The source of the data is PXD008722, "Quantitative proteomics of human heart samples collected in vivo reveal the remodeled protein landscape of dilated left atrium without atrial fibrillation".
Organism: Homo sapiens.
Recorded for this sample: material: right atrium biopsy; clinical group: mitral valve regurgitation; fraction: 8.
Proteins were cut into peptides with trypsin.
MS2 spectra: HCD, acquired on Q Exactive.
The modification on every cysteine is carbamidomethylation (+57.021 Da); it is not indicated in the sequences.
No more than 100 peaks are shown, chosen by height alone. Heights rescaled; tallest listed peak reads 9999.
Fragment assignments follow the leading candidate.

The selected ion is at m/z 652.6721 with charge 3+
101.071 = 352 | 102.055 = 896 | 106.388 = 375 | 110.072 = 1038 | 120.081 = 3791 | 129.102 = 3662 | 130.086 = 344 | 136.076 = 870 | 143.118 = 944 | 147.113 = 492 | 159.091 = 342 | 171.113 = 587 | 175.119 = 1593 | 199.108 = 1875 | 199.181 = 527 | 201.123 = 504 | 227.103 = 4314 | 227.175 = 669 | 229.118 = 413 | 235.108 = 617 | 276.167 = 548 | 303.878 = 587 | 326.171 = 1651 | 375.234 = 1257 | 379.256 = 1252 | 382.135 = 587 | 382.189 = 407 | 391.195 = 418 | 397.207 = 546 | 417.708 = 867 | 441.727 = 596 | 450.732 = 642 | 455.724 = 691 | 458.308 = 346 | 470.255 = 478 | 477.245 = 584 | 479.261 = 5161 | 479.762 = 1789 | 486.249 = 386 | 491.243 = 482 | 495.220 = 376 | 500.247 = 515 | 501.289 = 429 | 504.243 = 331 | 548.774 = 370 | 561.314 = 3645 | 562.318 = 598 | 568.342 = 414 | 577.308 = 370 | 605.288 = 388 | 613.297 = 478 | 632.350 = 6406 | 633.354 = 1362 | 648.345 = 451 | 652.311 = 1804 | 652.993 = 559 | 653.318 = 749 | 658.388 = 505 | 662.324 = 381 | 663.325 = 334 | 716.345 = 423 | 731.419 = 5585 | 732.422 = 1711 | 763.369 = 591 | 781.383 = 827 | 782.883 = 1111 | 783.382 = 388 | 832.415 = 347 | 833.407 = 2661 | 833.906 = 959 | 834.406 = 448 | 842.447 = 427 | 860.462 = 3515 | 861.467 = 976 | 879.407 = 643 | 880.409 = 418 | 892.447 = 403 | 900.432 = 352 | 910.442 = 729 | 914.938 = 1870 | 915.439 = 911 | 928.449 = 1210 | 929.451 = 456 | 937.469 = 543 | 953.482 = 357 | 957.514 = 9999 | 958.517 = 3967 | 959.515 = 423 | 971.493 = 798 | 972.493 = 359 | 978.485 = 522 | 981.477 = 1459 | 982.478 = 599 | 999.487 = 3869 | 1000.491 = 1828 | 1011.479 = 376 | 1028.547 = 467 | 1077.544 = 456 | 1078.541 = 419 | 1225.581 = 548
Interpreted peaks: [(175.12, "y1 +R"), (276.17, "y2 +T"), (375.23, "y3 +V"), (561.31, "y4 +W"), (632.35, "y5 +A"), (731.42, "y6 +V"), (860.46, "y7 +E"), (957.51, "y8 +P"), (479.26, "y8(2+)"), (1028.55, "y9 +A"), (781.38, "b7"), (391.20, "b7(2+)"), (928.45, "b8 +F"), (999.49, "b9 +A"), (500.25, "b9(2+)"), (548.77, "b10(2+) +P"), (1225.58, "b11 +E"), (613.30, "b11(2+)"), (842.45, "y7-18"), (470.26, "y8-18(2+)"), (577.31, "b5-18"), (648.35, "b6-18"), (763.37, "b7-18"), (382.19, "b7-18(2+)"), (910.44, "b8-18"), (455.72, "b8-18(2+)"), (981.48, "b9-18"), (491.24, "b9-18(2+)"), (832.42, "b15-17(2+)"), (102.06, "a1"), (971.49, "a9"), (143.12, "VA-28 internal"), (171.11, "VA internal"), (199.11, "PE-28 internal"), (201.12, "VT internal"), (227.10, "PE internal"), (229.12, "EV internal"), (326.17, "PEV internal"), (397.21, "APEV internal"), (110.07, "imm(H)"), (120.08, "imm(F)"), (159.09, "imm(W)"), (479.76, "y8(2+) 13C"), (562.32, "y4 13C"), (633.35, "y5 13C"), (732.42, "y6 13C"), (861.47, "y7 13C"), (929.45, "b8 13C"), (958.52, "y8 13C"), (959.52, "y8 13C2"), (972.49, "a9 13C"), (982.48, "b9-18 13C"), (1000.49, "b9 13C")]
Call: EKTHVADFAPEVAWVTR (99%)
PTMs: none; Formula: C89H134N24O26; Matched intensity: 72%; Bonds covered: 10 of 16; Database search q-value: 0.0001; Source protein: Bifunctional glutamate/proline--tRNA ligase (EPRS1, P07814); Position in protein: 1090-1106; Protein's organism: Homo sapiens; Neutral mass: 1954.994 Da; Order not fixed by the main ion series: E1-D7